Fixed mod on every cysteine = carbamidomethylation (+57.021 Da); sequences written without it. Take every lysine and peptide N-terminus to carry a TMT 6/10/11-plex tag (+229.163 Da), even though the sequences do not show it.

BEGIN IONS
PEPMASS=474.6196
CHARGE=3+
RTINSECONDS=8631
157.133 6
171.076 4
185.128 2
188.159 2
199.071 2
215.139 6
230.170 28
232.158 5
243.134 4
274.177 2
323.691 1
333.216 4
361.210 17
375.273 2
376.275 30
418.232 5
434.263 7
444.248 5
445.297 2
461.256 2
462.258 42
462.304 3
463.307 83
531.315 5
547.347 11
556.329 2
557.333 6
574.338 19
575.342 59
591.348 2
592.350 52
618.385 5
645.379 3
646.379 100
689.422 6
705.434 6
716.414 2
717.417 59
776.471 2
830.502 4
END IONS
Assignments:
376.275	y1
463.307	y2
232.158	y2^2
592.350	y3
705.434	y4
776.471	y5
361.210	b1
462.258	b2
575.342	b3
646.379	b4
717.417	b5
830.502	b6
445.297	y2-H2O
574.338	y3-H2O
444.248	b2-H2O
557.333	b3-H2O
333.216	a1
434.263	a2
547.347	a3
618.385	a4
689.422	a5
157.133	internal IA-CO
185.128	internal IA
215.139	internal TI
243.134	internal LE
230.170	intact tag
Leading candidate: MTIAALESK
Conf.: 0.99
Modifications: only the fixed ones; Elemental formula: C57[13C]8H114N12[15N]2O18S; Calculated monoisotopic mass: 1420.8365 Da; Mass error: +0.3 ppm; Intensity explained: 94%; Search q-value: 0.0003; Source protein: Myosin-14 (MYH14, Q7Z406); Taxon: Homo sapiens; Neutral mass: 1420.837 Da

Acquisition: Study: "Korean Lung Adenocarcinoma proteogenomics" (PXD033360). Species of origin: Homo sapiens. The sample: material: lung tissue; clinical group: never-smoker lung adenocarcinoma without EGFR or ALK alteration; extract: tryptic peptides, high-pH reversed-phase fraction, global proteome; fraction: 10. Enzymatic digestion was performed using trypsin. How were the spectra acquired? On Q Exactive, using HCD.